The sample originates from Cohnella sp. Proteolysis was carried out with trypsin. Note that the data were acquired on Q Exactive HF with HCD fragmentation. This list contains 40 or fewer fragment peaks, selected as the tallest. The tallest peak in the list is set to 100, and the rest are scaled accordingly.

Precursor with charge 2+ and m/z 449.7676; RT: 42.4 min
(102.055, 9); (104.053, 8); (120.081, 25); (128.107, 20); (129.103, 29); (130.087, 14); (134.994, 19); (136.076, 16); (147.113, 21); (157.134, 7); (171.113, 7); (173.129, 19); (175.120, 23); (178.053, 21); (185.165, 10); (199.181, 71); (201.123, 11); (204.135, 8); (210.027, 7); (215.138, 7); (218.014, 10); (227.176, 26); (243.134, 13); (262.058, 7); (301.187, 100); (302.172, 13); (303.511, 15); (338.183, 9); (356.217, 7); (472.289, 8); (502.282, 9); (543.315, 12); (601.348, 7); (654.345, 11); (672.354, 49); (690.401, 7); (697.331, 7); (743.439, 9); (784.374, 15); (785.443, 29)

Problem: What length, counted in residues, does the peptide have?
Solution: 8 residues in total.

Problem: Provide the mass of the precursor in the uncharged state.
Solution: 897.521 Da, which is the difference m/z − 1.00728 multiplied by 2.

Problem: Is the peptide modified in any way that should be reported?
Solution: None.

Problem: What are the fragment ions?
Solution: 102.055 is E immonium, 129.103 is y1-H2O, 130.087 is y1-NH3, 147.113 is y1, 199.181 is a2, 204.135 is y2, 215.138 is int(LE-CO), 227.176 is b2, 243.134 is int(LE), 301.187 is y3, 356.217 is b3, 543.315 is y5, 654.345 is y6-H2O, 672.354 is y6, 785.443 is y7

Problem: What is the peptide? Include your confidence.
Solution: ILELEPGK
Estimated confidence: firm, 99%

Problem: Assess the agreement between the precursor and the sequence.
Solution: The computed m/z is 449.7658; the error is therefore +3.9 ppm.

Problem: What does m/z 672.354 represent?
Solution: At m/z 672.354 the ion is y6, which denotes the last 6 residues (ELEPGK), charge 1+.

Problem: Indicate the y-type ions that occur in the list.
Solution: y1, y2, y3, y5, y6 and y7.

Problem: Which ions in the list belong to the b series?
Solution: b2 and b3.